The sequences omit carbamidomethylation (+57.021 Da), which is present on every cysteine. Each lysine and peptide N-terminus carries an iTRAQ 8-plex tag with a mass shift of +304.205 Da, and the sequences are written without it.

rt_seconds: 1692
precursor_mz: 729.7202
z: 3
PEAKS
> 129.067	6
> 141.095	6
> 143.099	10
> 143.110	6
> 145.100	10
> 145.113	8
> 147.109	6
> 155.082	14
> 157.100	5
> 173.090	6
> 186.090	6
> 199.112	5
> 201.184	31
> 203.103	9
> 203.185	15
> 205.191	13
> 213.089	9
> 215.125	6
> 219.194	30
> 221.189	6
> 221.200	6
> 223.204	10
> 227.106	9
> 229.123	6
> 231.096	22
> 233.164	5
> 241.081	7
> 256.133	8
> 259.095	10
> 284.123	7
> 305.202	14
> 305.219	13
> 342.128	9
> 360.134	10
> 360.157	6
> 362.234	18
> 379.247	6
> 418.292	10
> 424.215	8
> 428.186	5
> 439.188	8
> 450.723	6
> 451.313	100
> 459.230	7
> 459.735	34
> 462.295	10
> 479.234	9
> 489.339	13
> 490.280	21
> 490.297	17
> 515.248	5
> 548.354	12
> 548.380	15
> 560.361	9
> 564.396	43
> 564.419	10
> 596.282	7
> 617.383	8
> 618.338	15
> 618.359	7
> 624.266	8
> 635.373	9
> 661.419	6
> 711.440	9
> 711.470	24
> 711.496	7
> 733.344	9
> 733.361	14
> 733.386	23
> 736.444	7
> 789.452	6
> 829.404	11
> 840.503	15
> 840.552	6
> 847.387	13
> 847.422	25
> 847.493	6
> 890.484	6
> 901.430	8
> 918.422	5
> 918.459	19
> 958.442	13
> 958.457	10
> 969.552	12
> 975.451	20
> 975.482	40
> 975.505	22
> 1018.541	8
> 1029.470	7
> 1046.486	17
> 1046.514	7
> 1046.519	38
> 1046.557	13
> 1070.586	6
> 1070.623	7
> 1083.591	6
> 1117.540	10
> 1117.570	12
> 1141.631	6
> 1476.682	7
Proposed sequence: GQQDNAGAATEEFIK 99%
Theoretical neutral mass: 2186.1429 Da
Precursor mass error: -1.9 ppm
Share of listed intensity explained: 37%
Cleavages seen: 14 of 14
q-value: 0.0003
Protein match: Fructose-bisphosphate aldolase (ALDOC, A0ABI7ZFD5)
Protein positions: 288-302
Taxon: Felis catus
Observed mass: 2186.139 Da
Labelled peaks: 362.234 -> b1; 451.313 -> y1; 462.295 -> a2; 490.297 -> b2; 564.396 -> y2; 618.359 -> b3; 711.470 -> y3; 733.386 -> b4; 829.404 -> b5-H2O; 840.503 -> y4; 847.422 -> b5; 901.430 -> b6-NH3; 918.459 -> b6; 958.457 -> b7-NH3; 969.552 -> y5; 975.482 -> b7; 1029.470 -> b8-NH3; 1046.519 -> b8; 1070.586 -> y6; 1117.540 -> b9; 1141.631 -> y7; 1476.682 -> b12

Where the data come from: Source species: Felis catus. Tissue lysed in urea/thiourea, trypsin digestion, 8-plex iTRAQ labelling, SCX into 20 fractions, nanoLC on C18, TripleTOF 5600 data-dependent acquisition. Conditions of this sample: time: 7 days post-infection. Digestion enzyme: trypsin. The instrument was TripleTOF 5600.